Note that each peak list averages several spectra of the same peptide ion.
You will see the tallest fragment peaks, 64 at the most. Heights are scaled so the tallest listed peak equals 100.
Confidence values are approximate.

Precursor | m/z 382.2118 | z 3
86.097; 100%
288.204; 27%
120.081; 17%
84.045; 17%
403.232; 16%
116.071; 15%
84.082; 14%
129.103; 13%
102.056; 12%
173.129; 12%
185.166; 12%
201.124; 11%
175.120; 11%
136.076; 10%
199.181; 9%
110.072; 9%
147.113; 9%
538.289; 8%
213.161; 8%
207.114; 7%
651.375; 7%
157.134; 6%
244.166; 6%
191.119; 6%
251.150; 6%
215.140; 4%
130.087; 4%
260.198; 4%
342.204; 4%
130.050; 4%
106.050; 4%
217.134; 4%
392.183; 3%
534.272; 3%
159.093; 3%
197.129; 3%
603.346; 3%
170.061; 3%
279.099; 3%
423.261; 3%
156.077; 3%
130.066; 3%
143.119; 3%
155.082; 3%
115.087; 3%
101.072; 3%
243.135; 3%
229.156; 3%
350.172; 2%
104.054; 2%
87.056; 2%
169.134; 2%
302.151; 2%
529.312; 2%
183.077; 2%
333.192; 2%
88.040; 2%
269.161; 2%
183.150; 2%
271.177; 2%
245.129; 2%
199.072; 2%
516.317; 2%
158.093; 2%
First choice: VIEAESLDLR
Est. probability: 99%
Next best: none in contention
Theoretical neutral mass: 1143.6136 Da
Intensity explained: 45%
Bond coverage: 7 of 9
Protein match: Translation initiation factor IF-2 (infB, P0A705)
Residues the ladder does not order: V1-I2, A4-E5
Assignments:
84.045  imm E-H2O
86.097  imm L/I
88.040  imm D
102.056  imm E
158.093  y1-NH3
175.120  y1
185.166  a2
213.161  b2
271.177  y2-NH3
288.204  y2
342.204  b3
403.232  y3
516.317  y4
603.346  y5

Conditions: The specimen is from Escherichia coli. Fragmentation method: HCD.